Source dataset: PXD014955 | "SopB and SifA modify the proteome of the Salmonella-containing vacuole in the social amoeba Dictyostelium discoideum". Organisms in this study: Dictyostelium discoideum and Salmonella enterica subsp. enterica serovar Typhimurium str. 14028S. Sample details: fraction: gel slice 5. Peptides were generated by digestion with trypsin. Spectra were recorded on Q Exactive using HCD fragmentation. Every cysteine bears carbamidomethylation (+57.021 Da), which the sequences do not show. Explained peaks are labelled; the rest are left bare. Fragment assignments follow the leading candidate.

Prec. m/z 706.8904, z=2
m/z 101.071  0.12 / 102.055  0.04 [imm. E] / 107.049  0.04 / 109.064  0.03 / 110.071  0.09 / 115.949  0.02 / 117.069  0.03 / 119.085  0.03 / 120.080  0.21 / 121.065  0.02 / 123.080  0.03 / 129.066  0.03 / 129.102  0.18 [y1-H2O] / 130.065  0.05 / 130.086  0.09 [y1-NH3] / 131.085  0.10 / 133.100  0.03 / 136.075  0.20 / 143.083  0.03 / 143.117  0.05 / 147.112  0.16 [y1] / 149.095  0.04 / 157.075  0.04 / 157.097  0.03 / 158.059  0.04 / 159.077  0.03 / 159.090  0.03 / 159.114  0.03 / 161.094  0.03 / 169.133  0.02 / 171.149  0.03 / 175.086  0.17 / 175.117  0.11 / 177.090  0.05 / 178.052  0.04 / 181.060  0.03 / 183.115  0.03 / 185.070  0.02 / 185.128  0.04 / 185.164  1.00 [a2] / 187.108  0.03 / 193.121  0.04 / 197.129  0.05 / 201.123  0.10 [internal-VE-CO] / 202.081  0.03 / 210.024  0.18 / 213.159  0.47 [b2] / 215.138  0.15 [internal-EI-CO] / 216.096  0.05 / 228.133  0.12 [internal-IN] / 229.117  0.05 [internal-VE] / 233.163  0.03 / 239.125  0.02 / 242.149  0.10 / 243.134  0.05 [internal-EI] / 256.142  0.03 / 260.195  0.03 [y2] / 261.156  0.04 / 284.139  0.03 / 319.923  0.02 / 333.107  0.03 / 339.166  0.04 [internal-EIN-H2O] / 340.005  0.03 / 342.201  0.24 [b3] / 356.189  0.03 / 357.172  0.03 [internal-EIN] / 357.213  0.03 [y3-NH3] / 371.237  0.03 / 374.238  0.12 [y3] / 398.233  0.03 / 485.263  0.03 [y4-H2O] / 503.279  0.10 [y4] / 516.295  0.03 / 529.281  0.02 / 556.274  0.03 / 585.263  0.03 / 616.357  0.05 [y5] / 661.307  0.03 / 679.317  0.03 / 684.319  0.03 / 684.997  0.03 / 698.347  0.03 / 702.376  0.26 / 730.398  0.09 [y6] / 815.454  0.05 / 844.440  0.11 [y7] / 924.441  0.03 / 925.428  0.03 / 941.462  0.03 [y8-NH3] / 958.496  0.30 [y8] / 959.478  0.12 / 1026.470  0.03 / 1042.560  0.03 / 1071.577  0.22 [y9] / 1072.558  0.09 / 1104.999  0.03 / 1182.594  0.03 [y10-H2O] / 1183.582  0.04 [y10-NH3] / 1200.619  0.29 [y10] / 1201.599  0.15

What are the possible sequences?
* IVEINNNLENLK	very strong, 99%